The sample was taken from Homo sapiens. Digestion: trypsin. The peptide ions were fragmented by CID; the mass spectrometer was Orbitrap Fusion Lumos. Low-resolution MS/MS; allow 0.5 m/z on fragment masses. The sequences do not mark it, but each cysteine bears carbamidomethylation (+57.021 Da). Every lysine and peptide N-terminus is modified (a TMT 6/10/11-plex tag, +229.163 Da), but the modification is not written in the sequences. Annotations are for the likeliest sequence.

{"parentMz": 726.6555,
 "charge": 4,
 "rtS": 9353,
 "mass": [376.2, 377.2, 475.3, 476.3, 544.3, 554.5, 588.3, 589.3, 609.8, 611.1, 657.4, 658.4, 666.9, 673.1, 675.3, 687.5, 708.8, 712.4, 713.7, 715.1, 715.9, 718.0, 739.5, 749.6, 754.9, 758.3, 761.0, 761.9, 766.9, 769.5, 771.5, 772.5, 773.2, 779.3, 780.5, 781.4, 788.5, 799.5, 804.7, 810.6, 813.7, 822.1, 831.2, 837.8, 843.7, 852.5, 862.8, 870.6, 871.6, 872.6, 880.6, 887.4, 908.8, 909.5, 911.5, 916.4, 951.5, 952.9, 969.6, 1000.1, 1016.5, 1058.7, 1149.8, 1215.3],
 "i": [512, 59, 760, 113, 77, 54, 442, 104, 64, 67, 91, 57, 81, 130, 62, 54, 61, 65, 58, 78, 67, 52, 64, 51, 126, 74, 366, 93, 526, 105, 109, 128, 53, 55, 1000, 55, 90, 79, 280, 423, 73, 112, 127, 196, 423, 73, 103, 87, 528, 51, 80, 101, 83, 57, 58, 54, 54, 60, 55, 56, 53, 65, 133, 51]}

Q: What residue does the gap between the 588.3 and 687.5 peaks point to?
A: The separation is 99.2, consistent with valine (V) at residue mass 99.1.

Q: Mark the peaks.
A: 376.2: y1 | 475.3: y2 | 588.3: y3 | 687.5: y4 | 788.5: y5 | 673.1: y11++ | 843.7: y14++ | 544.3: b3 | 657.4: b4 | 772.5: b5 | 1016.5: b7 | 666.9: b10++ | 780.5: b12++ | 831.2: b13++ | 880.6: b14++ | 908.8: b15++ | 822.1: b13-H2O++ | 871.6: b14-H2O++ | 1149.8: b20-H2O++ | 771.5: y5-NH3 or b12-H2O++ | 887.4: b6 or y15++ | 377.2: y1 isotope | 476.3: y2 isotope | 589.3: y3 isotope

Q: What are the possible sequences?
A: SQVLDDEDSNNITVGSLVTVLVK
Reliability: secure
Alternatives: none in contention

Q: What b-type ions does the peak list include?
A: b3, b4, b5, b7, b10, b12, b13, b14 and b15.